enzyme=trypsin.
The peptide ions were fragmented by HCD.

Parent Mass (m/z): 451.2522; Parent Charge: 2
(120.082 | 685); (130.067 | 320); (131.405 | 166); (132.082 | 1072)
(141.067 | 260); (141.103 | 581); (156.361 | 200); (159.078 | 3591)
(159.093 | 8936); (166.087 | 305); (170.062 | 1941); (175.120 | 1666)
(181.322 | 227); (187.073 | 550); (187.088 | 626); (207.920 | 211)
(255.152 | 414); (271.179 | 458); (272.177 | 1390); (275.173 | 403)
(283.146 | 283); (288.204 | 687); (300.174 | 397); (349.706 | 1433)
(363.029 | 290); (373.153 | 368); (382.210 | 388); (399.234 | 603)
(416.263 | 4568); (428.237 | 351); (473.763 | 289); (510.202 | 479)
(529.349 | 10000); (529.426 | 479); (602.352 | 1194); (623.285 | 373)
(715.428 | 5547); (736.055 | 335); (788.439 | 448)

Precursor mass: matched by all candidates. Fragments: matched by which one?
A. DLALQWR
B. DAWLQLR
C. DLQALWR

Answer: B, DAWLQLR. Count the b and y ions that match: 2 for A, 7 for B and 1 for C.

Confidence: 98%
Peak annotations: 175.120 -> y1, 288.204 -> y2, 416.263 -> y3, 529.349 -> y4, 715.428 -> y5, 187.073 -> b2, 373.153 -> b3, 271.179 -> y2-NH3, 399.234 -> y3-NH3, 349.706 -> y5-NH3^2, 159.078 -> a2, 272.177 -> internal WL-CO, 300.174 -> internal WL, 159.093 -> imm W